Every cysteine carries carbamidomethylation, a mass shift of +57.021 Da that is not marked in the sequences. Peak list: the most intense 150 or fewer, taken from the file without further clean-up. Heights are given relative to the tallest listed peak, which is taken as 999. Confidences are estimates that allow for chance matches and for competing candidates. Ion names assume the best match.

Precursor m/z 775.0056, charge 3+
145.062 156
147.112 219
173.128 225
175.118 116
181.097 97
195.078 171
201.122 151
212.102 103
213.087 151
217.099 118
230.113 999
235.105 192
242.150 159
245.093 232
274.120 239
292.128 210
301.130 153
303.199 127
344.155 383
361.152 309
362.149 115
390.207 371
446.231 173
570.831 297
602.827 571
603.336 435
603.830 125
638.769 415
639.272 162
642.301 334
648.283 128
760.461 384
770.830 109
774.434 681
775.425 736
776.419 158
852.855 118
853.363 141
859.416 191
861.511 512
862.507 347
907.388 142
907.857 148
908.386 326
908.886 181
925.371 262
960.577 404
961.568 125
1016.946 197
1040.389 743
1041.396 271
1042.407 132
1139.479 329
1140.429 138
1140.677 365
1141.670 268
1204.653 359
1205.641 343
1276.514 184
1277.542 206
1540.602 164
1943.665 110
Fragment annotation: 175.12: y1 +R, 390.21: y3 +QS, 642.30: y5 +HD, 925.37: y8 +AN(-17.03)D, 1040.39: y9 +D, 1139.48: y10 +V, 1276.51: y11 +H, 638.77: y11++, 770.83: y13++ +TY, 145.06: b2 +GS, 292.13: b3 +F, 907.39: y15-H2O++, 907.86: y15-NH3++, 274.12: b3-H2O, 361.15: b4-H2O, 639.27: y11++ iso1, 1041.40: y9 iso1, 1042.41: y9 iso2
Rank 1: GSFSIQYTYHVDAN(-17.03)DHDQSR
Probability: 70%

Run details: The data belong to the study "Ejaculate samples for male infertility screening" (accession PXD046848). The specimen is from Homo sapiens. The sample: material: spermatozoa; clinical group: healthy normozoospermic fertile. Digestion: trypsin. Instrument = Q Exactive HF.